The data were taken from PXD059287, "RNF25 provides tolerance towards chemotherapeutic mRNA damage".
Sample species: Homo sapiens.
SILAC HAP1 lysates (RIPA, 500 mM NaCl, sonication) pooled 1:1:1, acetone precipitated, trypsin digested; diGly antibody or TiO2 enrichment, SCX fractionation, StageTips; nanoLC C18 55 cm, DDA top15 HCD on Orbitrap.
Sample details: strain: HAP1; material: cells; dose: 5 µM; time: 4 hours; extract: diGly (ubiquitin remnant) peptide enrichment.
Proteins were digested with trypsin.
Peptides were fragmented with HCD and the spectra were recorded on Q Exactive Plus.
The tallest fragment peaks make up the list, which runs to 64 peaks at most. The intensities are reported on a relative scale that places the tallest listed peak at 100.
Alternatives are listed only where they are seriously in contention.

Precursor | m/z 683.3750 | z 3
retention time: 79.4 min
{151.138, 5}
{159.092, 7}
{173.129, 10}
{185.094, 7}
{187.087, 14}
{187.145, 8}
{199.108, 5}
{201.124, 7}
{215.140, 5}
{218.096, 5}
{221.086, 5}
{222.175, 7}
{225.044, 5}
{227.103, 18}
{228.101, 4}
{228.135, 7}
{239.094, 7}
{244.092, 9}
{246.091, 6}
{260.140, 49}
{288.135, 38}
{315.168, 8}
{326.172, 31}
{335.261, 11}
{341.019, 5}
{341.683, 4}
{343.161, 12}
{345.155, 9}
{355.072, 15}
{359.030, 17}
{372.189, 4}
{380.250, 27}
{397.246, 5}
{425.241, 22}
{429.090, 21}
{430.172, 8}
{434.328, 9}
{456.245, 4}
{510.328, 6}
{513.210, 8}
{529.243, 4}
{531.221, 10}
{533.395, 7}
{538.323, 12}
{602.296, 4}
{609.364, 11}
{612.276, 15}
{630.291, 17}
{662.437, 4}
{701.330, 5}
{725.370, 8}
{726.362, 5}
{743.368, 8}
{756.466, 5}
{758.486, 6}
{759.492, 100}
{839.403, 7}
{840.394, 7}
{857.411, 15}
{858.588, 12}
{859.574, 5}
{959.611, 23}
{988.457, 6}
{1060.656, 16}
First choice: TWGADVINMTTVPEVVLAK(+4.03)
Conf.: high
Could also be: none found
Modifications: a SILAC label on K19; Error: +3.4 ppm; Explained intensity: 76%; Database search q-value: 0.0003; Protein match: S-methyl-5'-thioadenosine phosphorylase (MTAP, Q13126); Position in protein: 188-206; Taxon: Homo sapiens; Observed mass: 2047.103 Da; Order taken from the database: T1-W2, A4-D5, T11-V12
Annotation:
- y1, 151.138
- immonium W, 159.092
- internal TV-CO, 173.129
- internal PE-CO, 199.108
- internal TV, 201.124
- internal NM-CO, 218.096
- y2, 222.175
- internal PE, 227.103
- internal IN, 228.135
- internal GAD, 244.092
- internal NM, 246.091
- a2, 260.140
- b2, 288.135
- internal VPE, 326.172
- y3, 335.261
- internal GADV, 343.161
- b3, 345.155
- y7++, 380.250
- internal VPEV, 425.241
- internal WGAD, 430.172
- y4, 434.328
- b5-H2O, 513.210
- b5, 531.221
- y5, 533.395
- internal PEVVL, 538.323
- a6, 602.296
- internal PEVVLA, 609.364
- b6-H2O, 612.276
- b6, 630.291
- y6, 662.437
- b7-H2O, 725.370
- b7, 743.368
- y7, 759.492
- b8-H2O, 839.403
- b8-NH3, 840.394
- b8, 857.411
- y9, 959.611
- b9, 988.457
- y10, 1060.656